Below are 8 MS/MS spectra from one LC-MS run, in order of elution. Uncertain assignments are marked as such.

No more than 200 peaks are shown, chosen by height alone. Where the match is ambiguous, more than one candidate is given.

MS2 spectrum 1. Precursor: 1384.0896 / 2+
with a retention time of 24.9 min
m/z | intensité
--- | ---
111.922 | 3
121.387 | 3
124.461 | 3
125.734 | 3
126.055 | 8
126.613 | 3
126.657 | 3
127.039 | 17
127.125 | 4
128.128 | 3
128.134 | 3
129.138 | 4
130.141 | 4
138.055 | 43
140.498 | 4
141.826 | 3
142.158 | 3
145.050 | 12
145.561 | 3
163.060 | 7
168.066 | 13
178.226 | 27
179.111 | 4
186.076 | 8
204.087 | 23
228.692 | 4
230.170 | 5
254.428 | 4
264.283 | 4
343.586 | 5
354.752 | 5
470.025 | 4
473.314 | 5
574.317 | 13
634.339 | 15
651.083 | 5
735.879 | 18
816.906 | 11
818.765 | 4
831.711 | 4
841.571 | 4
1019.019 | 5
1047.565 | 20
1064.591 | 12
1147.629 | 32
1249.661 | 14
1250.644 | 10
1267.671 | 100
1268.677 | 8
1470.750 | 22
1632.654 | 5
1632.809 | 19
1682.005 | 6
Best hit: [TMT6plex]-NISISNDYLC[Carbamidomethyl]PET[Phospho]FHPNNS[Phospho]R
Chance of being right: 0.40
Could also be: something unlisted (confidence 0.60)
Labelled peaks: 127.125 (reporter ion), 128.128 (reporter ion), 128.134 (reporter ion), 129.138 (reporter ion), 130.141 (reporter ion), 230.170 (cleaved tag), 1249.661 (b9)

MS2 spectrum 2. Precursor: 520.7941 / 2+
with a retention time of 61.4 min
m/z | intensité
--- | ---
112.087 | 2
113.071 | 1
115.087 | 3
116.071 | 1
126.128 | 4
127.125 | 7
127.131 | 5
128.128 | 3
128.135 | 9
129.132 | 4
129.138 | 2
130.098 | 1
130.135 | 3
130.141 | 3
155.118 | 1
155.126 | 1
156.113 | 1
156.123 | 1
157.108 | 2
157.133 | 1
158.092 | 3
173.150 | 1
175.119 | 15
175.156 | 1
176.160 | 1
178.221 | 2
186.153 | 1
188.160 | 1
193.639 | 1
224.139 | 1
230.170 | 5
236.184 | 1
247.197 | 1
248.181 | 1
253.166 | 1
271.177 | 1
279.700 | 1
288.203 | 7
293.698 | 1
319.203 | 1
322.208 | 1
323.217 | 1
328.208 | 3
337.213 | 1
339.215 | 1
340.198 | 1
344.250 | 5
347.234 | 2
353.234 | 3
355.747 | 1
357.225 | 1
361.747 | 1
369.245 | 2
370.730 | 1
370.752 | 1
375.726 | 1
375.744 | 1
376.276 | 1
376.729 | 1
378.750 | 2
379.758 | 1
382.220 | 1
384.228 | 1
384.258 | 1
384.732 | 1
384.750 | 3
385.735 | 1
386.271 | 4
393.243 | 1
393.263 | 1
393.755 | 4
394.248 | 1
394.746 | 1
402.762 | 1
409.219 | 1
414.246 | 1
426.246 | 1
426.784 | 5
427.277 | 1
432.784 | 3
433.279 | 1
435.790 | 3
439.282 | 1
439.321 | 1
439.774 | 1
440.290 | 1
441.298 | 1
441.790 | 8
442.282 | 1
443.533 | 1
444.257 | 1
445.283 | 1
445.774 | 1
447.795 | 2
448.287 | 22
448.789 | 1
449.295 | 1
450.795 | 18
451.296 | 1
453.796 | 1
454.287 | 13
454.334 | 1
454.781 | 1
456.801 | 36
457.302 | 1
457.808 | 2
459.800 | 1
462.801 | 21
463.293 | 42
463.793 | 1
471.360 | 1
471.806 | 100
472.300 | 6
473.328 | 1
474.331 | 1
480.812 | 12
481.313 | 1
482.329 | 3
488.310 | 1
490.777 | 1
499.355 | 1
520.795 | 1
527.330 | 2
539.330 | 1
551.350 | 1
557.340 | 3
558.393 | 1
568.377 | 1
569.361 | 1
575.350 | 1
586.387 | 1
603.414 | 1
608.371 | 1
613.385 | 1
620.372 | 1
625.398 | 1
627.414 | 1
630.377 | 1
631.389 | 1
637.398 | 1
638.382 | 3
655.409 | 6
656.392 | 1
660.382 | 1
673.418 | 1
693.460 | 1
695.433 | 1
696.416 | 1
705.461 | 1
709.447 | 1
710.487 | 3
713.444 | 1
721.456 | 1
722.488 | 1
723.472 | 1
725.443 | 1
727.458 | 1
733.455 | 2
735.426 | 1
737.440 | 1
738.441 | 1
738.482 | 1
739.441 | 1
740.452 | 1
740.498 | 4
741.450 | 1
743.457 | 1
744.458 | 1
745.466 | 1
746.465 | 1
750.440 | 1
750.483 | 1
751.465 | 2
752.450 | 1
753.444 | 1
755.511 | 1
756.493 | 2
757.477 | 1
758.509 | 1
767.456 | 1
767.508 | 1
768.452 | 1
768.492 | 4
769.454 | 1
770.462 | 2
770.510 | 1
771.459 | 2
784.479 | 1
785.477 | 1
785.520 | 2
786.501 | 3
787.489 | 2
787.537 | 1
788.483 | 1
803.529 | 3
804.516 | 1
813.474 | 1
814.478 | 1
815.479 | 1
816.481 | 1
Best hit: no peptide assigned

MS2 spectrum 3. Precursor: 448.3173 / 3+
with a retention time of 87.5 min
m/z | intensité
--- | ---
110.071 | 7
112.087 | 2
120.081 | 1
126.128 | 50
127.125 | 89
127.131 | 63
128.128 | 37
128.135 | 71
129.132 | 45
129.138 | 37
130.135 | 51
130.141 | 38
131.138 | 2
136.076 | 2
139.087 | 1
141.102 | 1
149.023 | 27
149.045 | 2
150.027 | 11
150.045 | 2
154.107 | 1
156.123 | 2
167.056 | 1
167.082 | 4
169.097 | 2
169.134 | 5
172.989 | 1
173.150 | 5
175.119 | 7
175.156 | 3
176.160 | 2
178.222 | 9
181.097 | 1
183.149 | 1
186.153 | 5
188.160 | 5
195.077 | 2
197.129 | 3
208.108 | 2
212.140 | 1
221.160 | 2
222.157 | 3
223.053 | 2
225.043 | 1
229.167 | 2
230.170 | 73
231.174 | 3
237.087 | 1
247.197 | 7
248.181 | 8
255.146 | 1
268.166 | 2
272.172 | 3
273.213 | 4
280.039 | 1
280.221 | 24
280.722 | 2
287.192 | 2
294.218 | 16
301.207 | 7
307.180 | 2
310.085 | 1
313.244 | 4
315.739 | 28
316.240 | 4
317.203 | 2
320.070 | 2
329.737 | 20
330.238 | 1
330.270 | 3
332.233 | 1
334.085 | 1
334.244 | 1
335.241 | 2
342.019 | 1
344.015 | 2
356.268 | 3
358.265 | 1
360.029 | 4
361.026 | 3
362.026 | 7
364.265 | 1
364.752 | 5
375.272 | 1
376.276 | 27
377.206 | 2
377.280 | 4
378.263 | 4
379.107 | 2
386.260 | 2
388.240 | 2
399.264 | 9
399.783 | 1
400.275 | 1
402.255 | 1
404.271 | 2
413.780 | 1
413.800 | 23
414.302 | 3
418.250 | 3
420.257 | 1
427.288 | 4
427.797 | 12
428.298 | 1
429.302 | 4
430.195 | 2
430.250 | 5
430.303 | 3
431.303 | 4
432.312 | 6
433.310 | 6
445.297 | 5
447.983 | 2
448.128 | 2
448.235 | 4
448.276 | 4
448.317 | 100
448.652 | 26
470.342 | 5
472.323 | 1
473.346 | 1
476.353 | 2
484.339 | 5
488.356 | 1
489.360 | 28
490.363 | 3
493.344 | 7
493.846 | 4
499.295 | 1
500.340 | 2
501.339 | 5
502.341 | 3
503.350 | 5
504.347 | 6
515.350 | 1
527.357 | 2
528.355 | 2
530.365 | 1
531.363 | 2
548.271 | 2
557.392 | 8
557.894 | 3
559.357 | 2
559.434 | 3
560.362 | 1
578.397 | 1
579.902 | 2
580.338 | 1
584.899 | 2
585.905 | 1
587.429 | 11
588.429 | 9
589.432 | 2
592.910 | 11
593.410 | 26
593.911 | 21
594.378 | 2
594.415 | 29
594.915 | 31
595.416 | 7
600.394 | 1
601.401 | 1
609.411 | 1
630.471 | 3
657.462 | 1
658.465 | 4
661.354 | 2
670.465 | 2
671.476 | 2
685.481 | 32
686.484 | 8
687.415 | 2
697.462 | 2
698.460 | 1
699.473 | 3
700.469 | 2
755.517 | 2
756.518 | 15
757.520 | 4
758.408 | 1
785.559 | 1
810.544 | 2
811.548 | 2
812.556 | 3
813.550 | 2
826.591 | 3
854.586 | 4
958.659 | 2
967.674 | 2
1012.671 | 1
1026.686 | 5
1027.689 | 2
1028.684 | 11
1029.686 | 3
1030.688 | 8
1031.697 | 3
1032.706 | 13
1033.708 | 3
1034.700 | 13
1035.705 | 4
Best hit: no reliable match

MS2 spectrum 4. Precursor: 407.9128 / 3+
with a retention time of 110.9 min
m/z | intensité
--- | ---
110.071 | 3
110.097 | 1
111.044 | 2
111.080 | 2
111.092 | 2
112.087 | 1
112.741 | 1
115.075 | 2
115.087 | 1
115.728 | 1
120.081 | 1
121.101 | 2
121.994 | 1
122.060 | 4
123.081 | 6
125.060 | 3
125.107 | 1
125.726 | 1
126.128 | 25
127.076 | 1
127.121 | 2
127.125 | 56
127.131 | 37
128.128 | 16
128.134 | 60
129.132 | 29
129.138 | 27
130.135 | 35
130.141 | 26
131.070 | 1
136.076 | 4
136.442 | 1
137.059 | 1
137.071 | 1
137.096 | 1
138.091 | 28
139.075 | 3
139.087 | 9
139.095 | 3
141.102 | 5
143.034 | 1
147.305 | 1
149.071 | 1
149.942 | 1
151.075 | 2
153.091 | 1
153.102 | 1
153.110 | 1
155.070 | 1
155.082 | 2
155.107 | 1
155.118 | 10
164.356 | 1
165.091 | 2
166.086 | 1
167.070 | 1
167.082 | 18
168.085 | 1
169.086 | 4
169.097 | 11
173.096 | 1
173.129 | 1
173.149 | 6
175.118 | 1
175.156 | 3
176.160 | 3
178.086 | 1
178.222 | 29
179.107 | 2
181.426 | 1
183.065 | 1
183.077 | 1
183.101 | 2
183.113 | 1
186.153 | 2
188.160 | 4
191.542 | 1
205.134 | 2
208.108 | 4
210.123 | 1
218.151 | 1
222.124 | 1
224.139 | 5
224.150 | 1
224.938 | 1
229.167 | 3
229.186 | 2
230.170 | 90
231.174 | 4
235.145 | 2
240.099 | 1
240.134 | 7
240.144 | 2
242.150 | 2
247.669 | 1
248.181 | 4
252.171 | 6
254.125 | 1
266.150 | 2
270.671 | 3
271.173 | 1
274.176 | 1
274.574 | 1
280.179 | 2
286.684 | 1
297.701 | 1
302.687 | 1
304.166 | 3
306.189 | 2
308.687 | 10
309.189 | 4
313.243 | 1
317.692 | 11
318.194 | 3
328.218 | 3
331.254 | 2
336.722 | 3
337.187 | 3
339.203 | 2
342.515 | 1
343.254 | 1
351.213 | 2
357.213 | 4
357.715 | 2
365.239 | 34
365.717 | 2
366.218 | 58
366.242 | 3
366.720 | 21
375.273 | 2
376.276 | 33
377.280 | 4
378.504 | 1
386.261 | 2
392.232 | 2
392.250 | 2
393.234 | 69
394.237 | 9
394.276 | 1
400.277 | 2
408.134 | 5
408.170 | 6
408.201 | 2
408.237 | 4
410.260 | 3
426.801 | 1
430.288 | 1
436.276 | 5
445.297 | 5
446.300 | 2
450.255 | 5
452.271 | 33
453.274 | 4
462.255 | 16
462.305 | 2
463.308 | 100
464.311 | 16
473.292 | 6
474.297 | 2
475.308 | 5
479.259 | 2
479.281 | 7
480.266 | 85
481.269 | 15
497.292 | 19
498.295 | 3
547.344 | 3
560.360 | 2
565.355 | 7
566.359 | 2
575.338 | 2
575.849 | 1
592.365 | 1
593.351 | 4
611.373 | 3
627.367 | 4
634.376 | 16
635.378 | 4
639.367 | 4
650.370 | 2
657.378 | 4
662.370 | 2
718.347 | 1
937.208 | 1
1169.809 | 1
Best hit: [TMT6plex]-MTLSPSK[TMT6plex]
Chance of being right: 0.45
Could also be: something unlisted (confidence 0.55)
Labelled peaks: 126.128 (reporter ion), 127.121 (reporter ion), 127.125 (reporter ion), 127.131 (reporter ion), 128.128 (reporter ion), 128.134 (reporter ion), 129.132 (reporter ion), 129.138 (reporter ion), 130.135 (reporter ion), 130.141 (reporter ion), 230.170 (cleaved tag), 231.174 (cleaved tag 13C), 376.276 (y1), 377.280 (y1 13C), 445.297 (y2-H2O), 446.300 (y2-H2O 13C), 462.255 (b2), 463.308 (y2), 464.311 (y2 13C), 547.344 (a3), 560.360 (y3), 575.338 (b3), 634.376 (a4), 635.378 (a4 13C), 662.370 (b4)

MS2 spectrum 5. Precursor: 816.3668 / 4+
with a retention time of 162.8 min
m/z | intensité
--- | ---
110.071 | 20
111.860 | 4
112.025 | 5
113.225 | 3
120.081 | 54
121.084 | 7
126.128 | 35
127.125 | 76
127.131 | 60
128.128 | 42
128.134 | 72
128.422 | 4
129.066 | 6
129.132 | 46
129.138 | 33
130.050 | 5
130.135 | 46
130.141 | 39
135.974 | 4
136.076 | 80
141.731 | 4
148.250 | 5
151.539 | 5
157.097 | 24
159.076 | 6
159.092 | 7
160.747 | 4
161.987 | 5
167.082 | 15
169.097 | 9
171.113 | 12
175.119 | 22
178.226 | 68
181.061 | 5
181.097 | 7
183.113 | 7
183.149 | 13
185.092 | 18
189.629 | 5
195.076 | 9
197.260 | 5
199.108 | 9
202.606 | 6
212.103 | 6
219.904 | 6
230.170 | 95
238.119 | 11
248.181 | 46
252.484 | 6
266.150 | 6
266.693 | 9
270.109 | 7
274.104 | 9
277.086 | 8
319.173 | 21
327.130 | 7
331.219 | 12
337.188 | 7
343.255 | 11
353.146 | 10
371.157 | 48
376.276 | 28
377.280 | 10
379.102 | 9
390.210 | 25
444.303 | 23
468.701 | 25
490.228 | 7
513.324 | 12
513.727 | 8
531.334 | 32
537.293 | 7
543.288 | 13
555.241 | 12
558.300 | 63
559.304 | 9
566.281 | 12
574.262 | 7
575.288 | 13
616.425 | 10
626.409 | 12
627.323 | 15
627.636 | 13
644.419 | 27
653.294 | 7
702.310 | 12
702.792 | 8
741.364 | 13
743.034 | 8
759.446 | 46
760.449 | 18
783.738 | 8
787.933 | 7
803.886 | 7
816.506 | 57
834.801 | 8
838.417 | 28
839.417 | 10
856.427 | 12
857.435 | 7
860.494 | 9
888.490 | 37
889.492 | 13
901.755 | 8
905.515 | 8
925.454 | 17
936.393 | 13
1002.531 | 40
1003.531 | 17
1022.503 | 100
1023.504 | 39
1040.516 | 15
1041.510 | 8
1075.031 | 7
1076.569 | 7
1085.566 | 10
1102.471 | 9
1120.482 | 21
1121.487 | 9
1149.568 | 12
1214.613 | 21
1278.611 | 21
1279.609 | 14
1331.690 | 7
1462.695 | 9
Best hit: [TMT6plex]-TISIDENM[Oxidation]EPSPTGDFYPSPNS[Phospho]PAAGSR
Chance of being right: 0.99
Molecular formula: C133[13C]4H210N34[15N]O53PS
Calculated monoisotopic mass: 3261.4376 Da
Labelled peaks: 120.081 (imm F), 121.084 (imm F 13C), 126.128 (reporter ion), 127.125 (reporter ion), 127.131 (reporter ion), 128.128 (reporter ion), 128.134 (reporter ion), 129.066 (internal-AG), 129.132 (reporter ion), 129.138 (reporter ion), 130.135 (reporter ion), 130.141 (reporter ion), 136.076 (imm Y), 157.097 (internal-PS-CO), 159.076 (internal-TG), 167.082 (internal-PS-H2O), 169.097 (internal-PA), 171.113 (internal-PT-CO), 175.119 (y1), 181.097 (internal-PT-H2O), 185.092 (internal-PS), 199.108 (internal-PT), 212.103 (internal-PN), 230.170 (cleaved tag), 274.104 (internal-TGD), 277.086 (internal-M[Oxidation]E), 319.173 (y3), 331.219 (b1), 371.157 (internal-PTGD), 379.102 (internal-PNS[Phospho]), 390.210 (y4), 444.303 (b2), 468.701 (y9 2+), 513.324 (b3-H2O), 531.334 (b3), 555.241 (internal-PSPTGD), 558.300 (y6), 559.304 (y6 13C), 616.425 (a4), 626.409 (b4-H2O), 627.323 (y7-H3PO4), 644.419 (b4), 741.364 (y8-H3PO4), 759.446 (b5), 760.449 (b5 13C), 838.417 (y9-H3PO4), 839.417 (y9-H3PO4 13C), 860.494 (a6), 888.490 (b6), 889.492 (b6 13C), 925.454 (y10-H3PO4), 936.393 (y9), 1002.531 (b7), 1003.531 (b7 13C), 1022.503 (y11-H3PO4), 1023.504 (y11-H3PO4 13C), 1085.566 (b8-CH4SO), 1102.471 (y11-H2O), 1120.482 (y11), 1121.487 (y11 13C), 1149.568 (b8), 1214.613 (b9-CH4SO), 1278.611 (b9), 1279.609 (b9 13C), 1462.695 (b11)

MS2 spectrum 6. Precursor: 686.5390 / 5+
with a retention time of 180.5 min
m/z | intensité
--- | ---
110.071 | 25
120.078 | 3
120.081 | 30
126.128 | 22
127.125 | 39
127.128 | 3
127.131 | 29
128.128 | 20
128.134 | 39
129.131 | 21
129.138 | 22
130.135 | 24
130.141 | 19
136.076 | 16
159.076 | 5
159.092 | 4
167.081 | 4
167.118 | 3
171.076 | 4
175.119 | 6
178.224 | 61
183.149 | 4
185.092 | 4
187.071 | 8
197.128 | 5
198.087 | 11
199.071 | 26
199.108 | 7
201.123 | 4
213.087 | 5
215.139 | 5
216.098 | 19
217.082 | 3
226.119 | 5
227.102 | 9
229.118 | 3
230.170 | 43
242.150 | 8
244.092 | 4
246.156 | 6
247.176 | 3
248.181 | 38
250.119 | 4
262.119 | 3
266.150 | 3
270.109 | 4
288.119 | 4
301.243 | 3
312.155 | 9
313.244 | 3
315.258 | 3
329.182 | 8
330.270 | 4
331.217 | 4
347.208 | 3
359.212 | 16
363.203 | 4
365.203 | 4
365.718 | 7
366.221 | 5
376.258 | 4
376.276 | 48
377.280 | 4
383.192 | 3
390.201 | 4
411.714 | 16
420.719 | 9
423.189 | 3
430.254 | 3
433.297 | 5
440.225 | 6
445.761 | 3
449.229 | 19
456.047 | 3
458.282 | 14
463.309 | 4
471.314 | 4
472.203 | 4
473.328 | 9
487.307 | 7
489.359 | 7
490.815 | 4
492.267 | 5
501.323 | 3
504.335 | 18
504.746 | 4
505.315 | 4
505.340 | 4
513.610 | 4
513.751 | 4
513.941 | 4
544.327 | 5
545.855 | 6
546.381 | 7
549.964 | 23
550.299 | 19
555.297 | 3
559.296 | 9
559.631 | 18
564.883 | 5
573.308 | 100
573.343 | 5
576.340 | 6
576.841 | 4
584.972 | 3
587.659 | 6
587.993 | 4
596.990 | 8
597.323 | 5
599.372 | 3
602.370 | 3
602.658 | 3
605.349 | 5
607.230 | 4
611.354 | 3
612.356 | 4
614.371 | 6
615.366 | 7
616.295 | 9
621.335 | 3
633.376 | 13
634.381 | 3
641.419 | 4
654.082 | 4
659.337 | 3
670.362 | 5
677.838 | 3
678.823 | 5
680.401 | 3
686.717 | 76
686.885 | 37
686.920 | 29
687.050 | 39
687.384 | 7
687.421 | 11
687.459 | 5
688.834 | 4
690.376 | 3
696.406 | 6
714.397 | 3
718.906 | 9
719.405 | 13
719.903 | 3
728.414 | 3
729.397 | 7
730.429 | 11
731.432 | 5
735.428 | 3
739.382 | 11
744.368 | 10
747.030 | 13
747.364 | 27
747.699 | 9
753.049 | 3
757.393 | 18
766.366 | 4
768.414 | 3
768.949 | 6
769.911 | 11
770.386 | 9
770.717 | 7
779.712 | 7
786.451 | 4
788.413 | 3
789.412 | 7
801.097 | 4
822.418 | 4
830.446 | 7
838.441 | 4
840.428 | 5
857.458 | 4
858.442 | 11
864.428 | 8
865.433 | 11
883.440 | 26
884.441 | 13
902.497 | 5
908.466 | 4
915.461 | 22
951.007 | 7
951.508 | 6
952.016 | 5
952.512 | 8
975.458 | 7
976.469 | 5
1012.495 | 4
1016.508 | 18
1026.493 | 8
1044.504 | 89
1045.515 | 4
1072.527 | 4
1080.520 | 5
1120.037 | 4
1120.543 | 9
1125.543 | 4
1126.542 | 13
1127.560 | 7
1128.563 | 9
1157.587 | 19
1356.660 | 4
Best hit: [TMT6plex]-EEFFTTSSC[Carbamidomethyl]AGRILLLDGST[Phospho]EGSGVQK[TMT6plex] picked at isotope +1
Chance of being right: 0.30
Could also be: something unlisted (confidence 0.70)
Labelled peaks: 120.081 (imm F), 126.128 (reporter ion), 127.125 (reporter ion), 127.128 (reporter ion), 127.131 (reporter ion), 128.128 (reporter ion), 128.134 (reporter ion), 129.131 (reporter ion), 129.138 (reporter ion), 130.135 (reporter ion), 130.141 (reporter ion), 230.170 (cleaved tag), 331.217 (a1), 359.212 (b1), 365.718 (y5-NH3 2+), 366.221 (y5-NH3 2+ 13C), 376.276 (y1), 377.280 (y1 13C), 487.307 (y2-NH3), 504.335 (y2), 505.340 (y2 13C), 730.429 (y5-NH3), 731.432 (y5-NH3 13C), 865.433 (b5-H2O), 883.440 (b5), 884.441 (b5 13C), 1157.587 (b19 2+)

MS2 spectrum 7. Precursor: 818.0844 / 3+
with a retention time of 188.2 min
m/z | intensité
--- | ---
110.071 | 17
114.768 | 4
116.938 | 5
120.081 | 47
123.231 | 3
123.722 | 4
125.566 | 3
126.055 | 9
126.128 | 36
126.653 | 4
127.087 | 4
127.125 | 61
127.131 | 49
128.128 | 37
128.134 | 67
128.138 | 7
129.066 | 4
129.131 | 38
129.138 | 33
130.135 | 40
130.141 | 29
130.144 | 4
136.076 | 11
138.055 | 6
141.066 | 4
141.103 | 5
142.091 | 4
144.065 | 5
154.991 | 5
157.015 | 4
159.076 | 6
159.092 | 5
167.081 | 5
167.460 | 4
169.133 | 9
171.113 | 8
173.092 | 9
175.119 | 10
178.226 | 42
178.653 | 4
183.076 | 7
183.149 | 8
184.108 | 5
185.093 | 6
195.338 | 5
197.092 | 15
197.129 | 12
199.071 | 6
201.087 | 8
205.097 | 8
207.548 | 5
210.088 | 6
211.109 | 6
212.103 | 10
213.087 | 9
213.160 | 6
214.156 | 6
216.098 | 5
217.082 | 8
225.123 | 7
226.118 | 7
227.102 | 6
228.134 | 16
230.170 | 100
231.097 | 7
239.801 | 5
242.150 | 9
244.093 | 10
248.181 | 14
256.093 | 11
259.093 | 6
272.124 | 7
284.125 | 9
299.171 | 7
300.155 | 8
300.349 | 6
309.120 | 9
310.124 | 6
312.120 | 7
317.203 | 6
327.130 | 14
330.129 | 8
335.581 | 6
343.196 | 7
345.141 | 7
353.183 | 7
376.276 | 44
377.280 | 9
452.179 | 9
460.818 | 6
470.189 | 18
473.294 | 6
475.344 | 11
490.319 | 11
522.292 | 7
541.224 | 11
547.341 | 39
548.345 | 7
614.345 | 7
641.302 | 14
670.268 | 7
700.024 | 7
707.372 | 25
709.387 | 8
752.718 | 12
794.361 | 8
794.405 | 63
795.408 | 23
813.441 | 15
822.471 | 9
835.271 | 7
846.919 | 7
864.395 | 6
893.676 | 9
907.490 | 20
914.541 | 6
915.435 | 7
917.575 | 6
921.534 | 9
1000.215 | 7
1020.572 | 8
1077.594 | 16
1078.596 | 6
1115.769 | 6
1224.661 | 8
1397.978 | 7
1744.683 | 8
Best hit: unassigned

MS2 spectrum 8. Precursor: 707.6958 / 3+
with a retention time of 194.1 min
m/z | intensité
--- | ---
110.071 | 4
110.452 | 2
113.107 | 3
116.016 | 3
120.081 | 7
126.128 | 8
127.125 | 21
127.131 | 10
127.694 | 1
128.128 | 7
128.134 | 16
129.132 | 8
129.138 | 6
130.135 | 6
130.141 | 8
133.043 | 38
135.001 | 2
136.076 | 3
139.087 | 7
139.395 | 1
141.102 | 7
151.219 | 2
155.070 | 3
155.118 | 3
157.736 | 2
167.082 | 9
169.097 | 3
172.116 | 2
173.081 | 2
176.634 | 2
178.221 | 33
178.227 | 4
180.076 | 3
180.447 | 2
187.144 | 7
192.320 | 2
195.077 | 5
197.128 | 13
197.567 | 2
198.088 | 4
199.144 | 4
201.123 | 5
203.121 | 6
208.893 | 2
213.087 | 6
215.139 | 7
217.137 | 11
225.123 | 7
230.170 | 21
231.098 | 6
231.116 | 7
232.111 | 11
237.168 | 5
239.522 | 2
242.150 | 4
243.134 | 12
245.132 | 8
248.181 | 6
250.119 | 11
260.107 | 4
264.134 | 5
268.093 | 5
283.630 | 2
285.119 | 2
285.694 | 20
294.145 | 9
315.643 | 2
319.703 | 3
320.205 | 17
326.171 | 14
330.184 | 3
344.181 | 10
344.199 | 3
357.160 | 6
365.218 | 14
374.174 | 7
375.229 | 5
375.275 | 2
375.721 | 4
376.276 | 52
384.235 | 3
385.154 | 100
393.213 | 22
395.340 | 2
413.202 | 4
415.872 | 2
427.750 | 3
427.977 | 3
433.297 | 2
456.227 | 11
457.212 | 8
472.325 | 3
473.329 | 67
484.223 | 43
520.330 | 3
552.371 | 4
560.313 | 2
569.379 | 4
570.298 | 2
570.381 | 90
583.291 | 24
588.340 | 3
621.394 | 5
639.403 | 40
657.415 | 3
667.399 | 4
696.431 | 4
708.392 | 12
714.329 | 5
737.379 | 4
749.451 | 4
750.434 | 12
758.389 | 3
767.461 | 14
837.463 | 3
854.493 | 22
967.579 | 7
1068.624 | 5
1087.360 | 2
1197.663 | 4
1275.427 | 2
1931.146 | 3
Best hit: unknown

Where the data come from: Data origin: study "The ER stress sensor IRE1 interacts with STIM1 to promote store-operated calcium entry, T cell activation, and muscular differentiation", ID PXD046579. The sample derives from Mus musculus. Lysis, trypsin digestion, TMT labelling, pooling, Fe-NTA phosphopeptide enrichment; nanoLC C18 180 min gradient on Orbitrap Fusion Lumos, DDA with HCD MS2 in Orbitrap. Conditions of this sample: strain: mouse embryonic fibroblasts; material: cells; medium: 25 mM glucose medium; extract: Fe-NTA phosphopeptide enrichment; mixed genotypes: IRE1 knockout and IRE1 knockout with IRE1-HA re-expression. Protein digestion was performed with trypsin. Precursors were fragmented using HCD; instrument: Orbitrap Fusion Lumos.